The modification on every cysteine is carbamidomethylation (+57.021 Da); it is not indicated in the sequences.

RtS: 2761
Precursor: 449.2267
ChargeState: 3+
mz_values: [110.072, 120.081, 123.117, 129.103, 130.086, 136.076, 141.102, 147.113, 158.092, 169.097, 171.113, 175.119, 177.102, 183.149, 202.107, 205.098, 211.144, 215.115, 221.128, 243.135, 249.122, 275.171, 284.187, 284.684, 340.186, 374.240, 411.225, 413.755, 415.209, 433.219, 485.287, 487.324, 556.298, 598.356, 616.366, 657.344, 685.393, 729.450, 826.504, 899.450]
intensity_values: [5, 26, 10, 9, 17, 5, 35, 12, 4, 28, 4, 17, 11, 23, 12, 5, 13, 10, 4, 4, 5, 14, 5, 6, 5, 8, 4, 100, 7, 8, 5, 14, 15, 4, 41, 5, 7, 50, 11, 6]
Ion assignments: y1 +R (175.119), y4 +PFH (556.298), y5 +T (657.344), y8 +GGQ (899.450), b2 +IG (171.113), y1-NH3 (158.092), imm H (110.072), imm F (120.081)
Ranking:
1) IGFEGGQTPFHR	90%
Modifications: none | Molecular formula: C61H88N18O17 | Calculated mass: 1344.6575 Da | Bond coverage: 5 of 11 | Protein: Large ribosomal subunit protein uL15/eL18 domain-containing protein (Esi_0441_0012, D7G183) | Organism: Ectocarpus siliculosus | Precursor neutral mass: 1344.658 Da | Order not shown by the fragments: I1-G2, F3-E4, G5-Q7, P9-H11

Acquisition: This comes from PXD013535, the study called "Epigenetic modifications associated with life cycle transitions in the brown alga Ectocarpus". Sample from Ectocarpus siliculosus. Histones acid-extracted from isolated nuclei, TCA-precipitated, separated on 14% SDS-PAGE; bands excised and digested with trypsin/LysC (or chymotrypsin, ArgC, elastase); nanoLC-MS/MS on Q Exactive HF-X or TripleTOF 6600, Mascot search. Conditions of this sample: strain: Ec32; material: histones from isolated nuclei; extract: acid-extracted histones, SDS-PAGE gel band, protease digest. enzyme=trypsin. Mass spectrometer: Q Exactive HF-X. Fragmentation method: HCD.